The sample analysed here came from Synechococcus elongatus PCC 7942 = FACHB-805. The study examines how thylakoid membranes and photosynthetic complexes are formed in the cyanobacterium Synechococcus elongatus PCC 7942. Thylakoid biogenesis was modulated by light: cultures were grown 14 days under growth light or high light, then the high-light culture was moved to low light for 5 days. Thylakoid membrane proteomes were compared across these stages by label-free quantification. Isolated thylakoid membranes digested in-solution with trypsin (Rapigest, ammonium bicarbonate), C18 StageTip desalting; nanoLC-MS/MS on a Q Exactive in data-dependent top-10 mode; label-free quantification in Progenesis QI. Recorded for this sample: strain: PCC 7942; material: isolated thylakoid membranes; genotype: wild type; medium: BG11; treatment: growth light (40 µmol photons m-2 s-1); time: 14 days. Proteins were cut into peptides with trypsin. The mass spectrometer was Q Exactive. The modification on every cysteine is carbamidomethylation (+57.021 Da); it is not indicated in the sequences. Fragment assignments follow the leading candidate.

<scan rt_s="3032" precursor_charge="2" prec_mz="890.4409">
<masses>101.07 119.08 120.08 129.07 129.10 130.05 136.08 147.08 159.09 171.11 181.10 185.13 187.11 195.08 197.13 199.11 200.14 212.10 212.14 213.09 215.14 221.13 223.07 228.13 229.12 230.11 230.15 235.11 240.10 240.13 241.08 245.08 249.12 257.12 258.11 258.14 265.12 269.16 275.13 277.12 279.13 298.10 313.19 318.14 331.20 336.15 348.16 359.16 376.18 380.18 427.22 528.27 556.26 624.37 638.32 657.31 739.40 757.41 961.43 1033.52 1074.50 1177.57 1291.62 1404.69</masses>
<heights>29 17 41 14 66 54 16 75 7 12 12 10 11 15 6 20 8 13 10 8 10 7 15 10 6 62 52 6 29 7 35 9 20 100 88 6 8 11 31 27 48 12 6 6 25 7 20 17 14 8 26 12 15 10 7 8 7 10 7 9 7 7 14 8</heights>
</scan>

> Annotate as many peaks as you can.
{"imm. Q": 101.07, "imm. F": 120.08, "y1-H2O": 129.07, "y1-NH3": 130.05, "y1": 147.08, "b2-H2O": 212.14, "b2": 230.15, "y2-H2O": 257.12, "y2-NH3": 258.11, "y2": 275.13, "b3-H2O": 313.19, "b3": 331.20, "y3-NH3": 359.16, "y3": 376.18, "int(PTLD)": 427.22, "int(PTLDE)": 556.26, "b6-H2O": 624.37, "b7-H2O": 739.40, "b7": 757.41, "b9": 1033.52, "b11": 1177.57, "b12": 1291.62, "b13": 1404.69}

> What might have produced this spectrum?
TKTPTLDEFGSNLTQQ
Confidence: very strong, 99%

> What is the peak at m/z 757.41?
m/z 757.41 is due to b7, that is, the first 7 residues (TKTPTLD), charge 1+.